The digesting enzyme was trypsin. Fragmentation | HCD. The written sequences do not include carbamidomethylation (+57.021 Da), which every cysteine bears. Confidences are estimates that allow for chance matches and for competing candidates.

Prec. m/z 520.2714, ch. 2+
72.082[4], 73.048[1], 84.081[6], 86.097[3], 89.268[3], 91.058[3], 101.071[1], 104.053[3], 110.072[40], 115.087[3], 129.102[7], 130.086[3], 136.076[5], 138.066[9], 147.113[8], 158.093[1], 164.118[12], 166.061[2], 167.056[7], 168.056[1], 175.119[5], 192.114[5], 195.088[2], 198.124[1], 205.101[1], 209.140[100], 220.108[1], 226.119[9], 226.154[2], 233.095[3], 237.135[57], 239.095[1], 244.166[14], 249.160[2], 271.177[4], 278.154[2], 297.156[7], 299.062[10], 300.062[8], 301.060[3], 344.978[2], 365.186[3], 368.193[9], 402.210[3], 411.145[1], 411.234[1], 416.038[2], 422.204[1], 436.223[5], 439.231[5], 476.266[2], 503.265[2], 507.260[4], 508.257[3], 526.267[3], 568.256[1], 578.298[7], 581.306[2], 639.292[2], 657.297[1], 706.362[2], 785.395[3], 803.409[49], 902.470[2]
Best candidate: HVPQAAASMK (0.99)
Molecular formula: C44H74N14O13S
Theoretical neutral mass: 1038.5280 Da
Precursor mass error: +0.2 ppm
Explained intensity: 72%
Precursor neutral mass: 1038.528 Da
Order not fixed by the main ion series: none
Explained peaks:
72.082[4] <immonium V>, 73.048[1] <unknown>, 84.081[6] <immonium K-NH3>, 86.097[3] <unknown>, 89.268[3] <unknown>, 91.058[3] <unknown>, 101.071[1] <immonium Q>, 104.053[3] <immonium M>, 110.072[40] <immonium H>, 115.087[3] <unknown>, 129.102[7] <y1-H2O>, 130.086[3] <y1-NH3>, 136.076[5] <unknown>, 138.066[9] <unknown>, 147.113[8] <y1>, 158.093[1] <unknown>, 164.118[12] <unknown>, 166.061[2] <unknown>, 167.056[7] <unknown>, 168.056[1] <unknown>, 175.119[5] <unknown>, 192.114[5] <unknown>, 195.088[2] <unknown>, 198.124[1] <int PQ-CO>, 205.101[1] <unknown>, 209.140[100] <a2>, 220.108[1] <unknown>, 226.119[9] <int PQ>, 226.154[2] <unknown>, 233.095[3] <unknown>, 237.135[57] <b2>, 239.095[1] <unknown>, 244.166[14] <unknown>, 249.160[2] <unknown>, 271.177[4] <unknown>, 278.154[2] <y2>, 297.156[7] <int PQA>, 299.062[10] <unknown>, 300.062[8] <unknown>, 301.060[3] <unknown>, 344.978[2] <unknown>, 365.186[3] <y3>, 368.193[9] <int PQAA>, 402.210[3] <y8++>, 411.145[1] <unknown>, 411.234[1] <unknown>, 416.038[2] <unknown>, 422.204[1] <unknown>, 436.223[5] <y4>, 439.231[5] <int PQAAA>, 476.266[2] <unknown>, 503.265[2] <unknown>, 507.260[4] <y5>, 508.257[3] <unknown>, 526.267[3] <unknown>, 568.256[1] <unknown>, 578.298[7] <y6>, 581.306[2] <unknown>, 639.292[2] <unknown>, 657.297[1] <unknown>, 706.362[2] <y7>, 785.395[3] <y8-H2O>, 803.409[49] <y8>, 902.470[2] <y9>